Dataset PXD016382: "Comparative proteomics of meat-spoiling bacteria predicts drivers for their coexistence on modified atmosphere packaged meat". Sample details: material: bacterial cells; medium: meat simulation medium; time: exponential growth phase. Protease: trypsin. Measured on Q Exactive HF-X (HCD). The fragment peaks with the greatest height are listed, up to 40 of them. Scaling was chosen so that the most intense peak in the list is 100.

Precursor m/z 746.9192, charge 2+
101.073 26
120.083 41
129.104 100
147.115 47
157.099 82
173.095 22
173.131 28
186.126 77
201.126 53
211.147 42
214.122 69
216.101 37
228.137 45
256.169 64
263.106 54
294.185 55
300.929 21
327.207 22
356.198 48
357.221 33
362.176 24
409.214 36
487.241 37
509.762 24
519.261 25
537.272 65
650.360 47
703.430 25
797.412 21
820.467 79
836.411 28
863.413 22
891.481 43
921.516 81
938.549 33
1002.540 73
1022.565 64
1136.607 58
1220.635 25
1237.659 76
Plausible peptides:
1. GVVTNTTGLIQDFK - 90%
Chemical formula: C66H109N17O22; Monoisotopic mass: 1491.7933 Da; Explained intensity: 65%; Cleavages seen: 11 of 13; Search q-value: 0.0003
Peaks accounted for:
101.073,imm(Q)
120.083,imm(F)
129.104,a2
147.115,y1
157.099,b2
173.131,int(VT-CO)
201.126,int(VT)
216.101,int(TN)
256.169,b3
263.106,int(DF)
294.185,y2
357.221,b4
409.214,y3
519.261,y4-H2O
537.272,y4
650.360,y5
820.467,y7
921.516,y8
938.549,b10-H2O
1022.565,y9
1136.607,y10
1220.635,y11-NH3
1237.659,y11